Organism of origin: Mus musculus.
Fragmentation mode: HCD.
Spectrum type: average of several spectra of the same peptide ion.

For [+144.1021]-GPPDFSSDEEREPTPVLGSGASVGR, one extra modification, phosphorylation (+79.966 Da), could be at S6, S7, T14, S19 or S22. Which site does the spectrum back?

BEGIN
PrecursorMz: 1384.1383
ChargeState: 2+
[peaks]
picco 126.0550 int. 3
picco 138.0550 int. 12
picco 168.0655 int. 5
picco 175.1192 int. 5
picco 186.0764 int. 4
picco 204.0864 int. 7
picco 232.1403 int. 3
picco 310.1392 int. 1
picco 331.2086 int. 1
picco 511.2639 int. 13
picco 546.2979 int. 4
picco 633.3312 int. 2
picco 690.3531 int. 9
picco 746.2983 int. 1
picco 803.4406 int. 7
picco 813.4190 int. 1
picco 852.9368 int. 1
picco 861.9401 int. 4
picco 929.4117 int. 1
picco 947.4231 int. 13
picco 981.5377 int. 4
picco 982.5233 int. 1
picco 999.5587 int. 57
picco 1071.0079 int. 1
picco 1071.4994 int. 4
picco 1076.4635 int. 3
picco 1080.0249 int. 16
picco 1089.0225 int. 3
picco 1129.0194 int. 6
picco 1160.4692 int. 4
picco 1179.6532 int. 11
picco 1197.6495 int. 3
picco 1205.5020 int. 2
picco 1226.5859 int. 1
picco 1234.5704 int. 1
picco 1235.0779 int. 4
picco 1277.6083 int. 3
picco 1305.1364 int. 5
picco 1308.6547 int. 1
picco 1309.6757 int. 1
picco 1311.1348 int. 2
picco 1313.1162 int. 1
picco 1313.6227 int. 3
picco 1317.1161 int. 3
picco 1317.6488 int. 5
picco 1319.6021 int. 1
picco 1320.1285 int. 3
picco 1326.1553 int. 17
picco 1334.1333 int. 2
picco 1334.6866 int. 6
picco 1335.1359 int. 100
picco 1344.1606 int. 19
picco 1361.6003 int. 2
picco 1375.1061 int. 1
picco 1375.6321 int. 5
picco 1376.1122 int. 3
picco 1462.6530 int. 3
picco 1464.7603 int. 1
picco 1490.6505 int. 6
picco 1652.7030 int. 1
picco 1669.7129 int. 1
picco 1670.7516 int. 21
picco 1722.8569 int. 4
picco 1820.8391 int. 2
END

Supporting ion data: y8 at 690.3531, y9 at 803.4406 and y11 at 999.5587. Fit: T14, not S19. A modification at T14 accounts for b8 at 947.4231, b9 at 1076.4635 and b12 at 1490.6505, whereas one at S7 does not. Checked against b8 at 947.4231, b9 at 1076.4635 and b12 at 1490.6505: T14 fits, no fit for S6. T14 is the site: [+144.1021]-GPPDFSSDEEREPT[+79.9663]PVLGSGASVGR.

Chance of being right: 0.99
Ion assignments:
mz,ion
175.12,y1
232.14,y2
310.14,int PPD
331.21,y3
511.26,b4
546.30,y6
633.33,y7
690.35,y8
803.44,y9
861.94,y17-H3PO4(2+)
929.41,b8-H2O
947.42,b8
981.54,y11-H2O
982.52,y11-NH3
999.56,y11
1076.46,b9
1080.02,y21-H3PO4(2+)
1129.02,y21(2+)
1179.65,y13-H3PO4
1205.50,b10
1335.14,p-H3PO4(2+)
1361.60,b11
1375.63,p-NH3(2+)
1376.11,p-NH3(2+)+i
1462.65,a12
1490.65,b12
1670.75,b14-H3PO4
1722.86,y17-H3PO4
1820.84,y17